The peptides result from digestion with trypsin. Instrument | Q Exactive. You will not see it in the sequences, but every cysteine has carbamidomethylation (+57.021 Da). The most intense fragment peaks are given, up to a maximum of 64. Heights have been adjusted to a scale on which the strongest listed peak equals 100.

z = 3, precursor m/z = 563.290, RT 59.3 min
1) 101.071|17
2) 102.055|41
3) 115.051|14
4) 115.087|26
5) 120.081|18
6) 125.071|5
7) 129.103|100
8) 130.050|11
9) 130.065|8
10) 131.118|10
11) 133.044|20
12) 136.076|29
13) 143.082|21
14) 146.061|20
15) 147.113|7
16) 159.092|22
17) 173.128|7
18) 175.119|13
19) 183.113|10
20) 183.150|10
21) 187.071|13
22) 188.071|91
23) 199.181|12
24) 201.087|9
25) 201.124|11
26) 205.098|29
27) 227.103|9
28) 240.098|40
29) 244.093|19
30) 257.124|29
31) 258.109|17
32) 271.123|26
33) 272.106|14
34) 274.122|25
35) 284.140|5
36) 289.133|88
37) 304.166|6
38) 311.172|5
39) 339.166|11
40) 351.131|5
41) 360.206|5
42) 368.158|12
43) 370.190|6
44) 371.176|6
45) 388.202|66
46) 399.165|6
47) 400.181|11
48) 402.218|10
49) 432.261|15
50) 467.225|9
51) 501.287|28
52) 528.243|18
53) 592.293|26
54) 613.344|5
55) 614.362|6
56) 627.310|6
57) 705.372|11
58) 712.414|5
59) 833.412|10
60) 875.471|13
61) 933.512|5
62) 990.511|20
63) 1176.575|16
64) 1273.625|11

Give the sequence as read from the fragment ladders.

The precursor ion at m/z 563.290 carries charge 3+, so its neutral mass is 1686.848 Da.

Series: y; read from: C-terminus; start: water plus a proton (19.018):
y1 205.098: +186.080 = W
y2 304.166: +99.068 = V
y3 432.261: +128.095 = K
y4 592.293: +160.032 = C(+57.02)
y5 705.372: +113.079 = L/I
End of the y ladder to MH+: 982.48 = a stretch of undetermined residues

b-ion series, N-terminus onward, starting at 1.007 (a proton):
b2 143.082: +142.075 = a mass that would fit A + A
b4 400.181: +257.099 = maybe A + W, or C(+57.02) + P, or E + Q; order not shown
b5 528.243: +128.062 = Q
b6 627.310: +99.067 = V

Joining the ladders at b 627.310 and y 705.372: 356.18 = a stretch of undetermined residues

What the steps support is <142.075><257.099>QV<356.18>LCKVW; they leave the rest open. I and L are not distinguished.

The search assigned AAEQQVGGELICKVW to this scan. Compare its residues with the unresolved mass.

142.075: AA, 142.074 by calculation
257.099: EQ, 257.101 by calculation
356.18: GGEL, 356.170 by calculation
Calculated mass 1686.840 Da; observed 1686.848 Da.

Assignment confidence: 99%
Labelled peaks:
205.10	y1+
304.17	y2+
432.26	y3+
592.29	y4+
705.37	y5+
143.08	b2+
400.18	b4+
528.24	b5+
627.31	b6+
125.07	b2-H2O+
115.09	a2+
101.07	imm Q
102.06	imm E
133.04	imm C(cam)
159.09	imm W